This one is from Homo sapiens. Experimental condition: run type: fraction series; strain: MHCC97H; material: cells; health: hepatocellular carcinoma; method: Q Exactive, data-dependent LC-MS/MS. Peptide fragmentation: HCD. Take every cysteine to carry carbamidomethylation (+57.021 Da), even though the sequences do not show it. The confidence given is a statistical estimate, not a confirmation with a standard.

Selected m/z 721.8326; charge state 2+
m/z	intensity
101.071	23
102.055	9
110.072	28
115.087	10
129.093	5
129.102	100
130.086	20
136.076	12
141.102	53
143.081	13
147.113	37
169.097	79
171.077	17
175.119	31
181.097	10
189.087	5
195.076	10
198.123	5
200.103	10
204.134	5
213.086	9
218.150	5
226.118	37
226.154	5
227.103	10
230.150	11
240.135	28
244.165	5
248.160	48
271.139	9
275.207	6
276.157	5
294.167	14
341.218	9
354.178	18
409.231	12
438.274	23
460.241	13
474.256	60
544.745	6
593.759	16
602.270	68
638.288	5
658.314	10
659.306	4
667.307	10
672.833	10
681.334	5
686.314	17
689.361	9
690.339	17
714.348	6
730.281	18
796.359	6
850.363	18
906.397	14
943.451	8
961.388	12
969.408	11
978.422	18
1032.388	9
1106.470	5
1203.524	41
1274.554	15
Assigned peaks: y1 +K (147.11), y2 +T (248.16), y4 +PE (474.26), y6 +SE (690.34), y7 +C (850.36), y8 +Q (978.42), y9 +Q (1106.47), y10 +P (1203.52), y10^2+ (602.27), y11 +A (1274.55), y12^2+ +P (686.31), b2 +AP (169.10), b3 +A (240.14), b9 (969.41), y1-18 (129.10), y1-17 (130.09), y2-18 (230.15), y8-17 (961.39), y10-17^2+ (593.76), a2 (141.10), PQ-28 internal (198.12), PQ internal (226.12), EP internal (227.10), PQQ internal (354.18), PQQCSE internal (730.28), imm Q (101.07), imm E (102.06)
Proposed peptide: APAPQQCSEPETK
Match probability: 0.99
Chemical formula: C59H95N17O23S; Species: Homo sapiens; Order not fixed by the main ion series: S8-E9, P10-E11